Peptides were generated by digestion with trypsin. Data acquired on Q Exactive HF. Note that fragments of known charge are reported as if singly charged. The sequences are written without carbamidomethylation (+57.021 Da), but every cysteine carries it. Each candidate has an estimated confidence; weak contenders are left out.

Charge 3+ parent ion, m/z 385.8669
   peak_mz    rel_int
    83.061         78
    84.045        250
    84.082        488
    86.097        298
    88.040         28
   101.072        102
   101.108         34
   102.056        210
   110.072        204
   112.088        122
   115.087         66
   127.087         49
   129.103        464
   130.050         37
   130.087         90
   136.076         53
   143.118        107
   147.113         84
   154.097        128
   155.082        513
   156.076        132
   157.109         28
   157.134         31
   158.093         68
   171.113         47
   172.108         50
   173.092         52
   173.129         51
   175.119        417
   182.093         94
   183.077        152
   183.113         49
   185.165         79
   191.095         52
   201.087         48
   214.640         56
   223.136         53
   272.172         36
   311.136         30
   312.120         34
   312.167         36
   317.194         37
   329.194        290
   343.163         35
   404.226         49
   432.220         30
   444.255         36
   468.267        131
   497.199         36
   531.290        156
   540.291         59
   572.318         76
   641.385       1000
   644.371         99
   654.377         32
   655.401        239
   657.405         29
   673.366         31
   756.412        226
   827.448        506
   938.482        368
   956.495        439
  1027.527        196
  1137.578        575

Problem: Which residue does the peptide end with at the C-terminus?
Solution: Arginine, i.e. R.

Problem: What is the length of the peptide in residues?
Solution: 11 residues in total.

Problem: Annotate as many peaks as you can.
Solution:
175.119,y1
329.194,y3
641.385,y6
756.412,y7
827.448,y8
956.495,y9
1027.527,y10
157.109,y1-H2O
158.093,y1-NH3
312.167,y3-NH3
468.267,y4-NH3
938.482,y9-H2O
182.093,b2-H2O
183.077,b2-NH3
311.136,b3-H2O
312.120,b3-NH3
497.199,b5-H2O
101.072,a1
172.108,a2
127.087,PG-CO internal
155.082,PG internal
173.092,AE-CO internal
201.087,AE internal
343.163,ADGV internal
84.045,Imm-E-H2O
88.040,Imm-D
102.056,Imm-E
112.088,Imm-R-NH3

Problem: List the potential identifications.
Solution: QAEADGVRPGR (99%)

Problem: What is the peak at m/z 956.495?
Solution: m/z: 956.495 | Ion: y9 | Description: the last 9 residues (EADGVRPGR), charge 1+

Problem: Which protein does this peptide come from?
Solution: DUF3071 domain-containing protein (SRIMR7_09955, A0ABY3YYT3), residues 323 to 333.

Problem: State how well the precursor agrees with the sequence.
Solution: The mass error is -0.3 ppm, as the calculated m/z is 385.8670.